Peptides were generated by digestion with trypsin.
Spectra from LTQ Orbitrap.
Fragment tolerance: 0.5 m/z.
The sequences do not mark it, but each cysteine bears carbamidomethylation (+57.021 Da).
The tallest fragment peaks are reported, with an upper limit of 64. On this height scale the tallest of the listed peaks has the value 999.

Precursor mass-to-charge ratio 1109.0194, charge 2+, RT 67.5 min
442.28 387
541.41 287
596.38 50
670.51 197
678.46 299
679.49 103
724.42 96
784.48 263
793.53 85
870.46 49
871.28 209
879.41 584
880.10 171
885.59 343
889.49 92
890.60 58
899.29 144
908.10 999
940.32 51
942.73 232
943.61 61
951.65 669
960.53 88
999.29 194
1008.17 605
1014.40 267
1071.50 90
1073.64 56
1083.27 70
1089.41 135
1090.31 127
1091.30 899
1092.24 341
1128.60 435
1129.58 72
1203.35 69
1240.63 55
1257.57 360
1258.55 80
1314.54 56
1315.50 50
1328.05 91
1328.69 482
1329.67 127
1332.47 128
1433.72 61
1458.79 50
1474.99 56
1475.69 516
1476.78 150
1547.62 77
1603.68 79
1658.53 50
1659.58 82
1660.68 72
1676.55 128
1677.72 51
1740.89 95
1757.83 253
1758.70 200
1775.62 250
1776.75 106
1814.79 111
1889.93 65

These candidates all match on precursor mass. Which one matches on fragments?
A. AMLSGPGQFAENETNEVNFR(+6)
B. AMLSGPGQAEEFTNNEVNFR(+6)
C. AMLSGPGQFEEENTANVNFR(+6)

A, namely AMLSGPGQFAENETNEVNFR(+6). Count the b and y ions that match: 29 for A, 22 for B and 17 for C.

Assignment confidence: firm, 99%
Fragment matches: 442.28 y3; 541.41 y4; 596.38 b7-H2O; 670.51 y5; 724.42 b8-H2O; 784.48 y6; 793.53 y13-H2O^2+; 870.46 y15-H2O^2+; 879.41 y15^2+; 885.59 y7; 889.49 b9; 890.60 b9 isotope; 908.10 y16^2+; 942.73 y17-H2O^2+; 951.65 y17^2+; 960.53 b10; 1008.17 y18^2+; 1014.40 y8; 1071.50 b11-H2O; 1073.64 y19^2+; 1089.41 b11; 1128.60 y9; 1129.58 y9 isotope; 1240.63 y10-NH3; 1257.57 y10; 1258.55 y10 isotope; 1314.54 b13-H2O; 1315.50 b13-H2O isotope; 1328.69 y11; 1329.67 y11 isotope; 1433.72 b14; 1458.79 y12-NH3; 1475.69 y12; 1476.78 y12 isotope; 1547.62 b15; 1603.68 y13; 1740.89 y15-NH3; 1757.83 y15; 1758.70 y15 isotope; 1814.79 y16; 1889.93 b18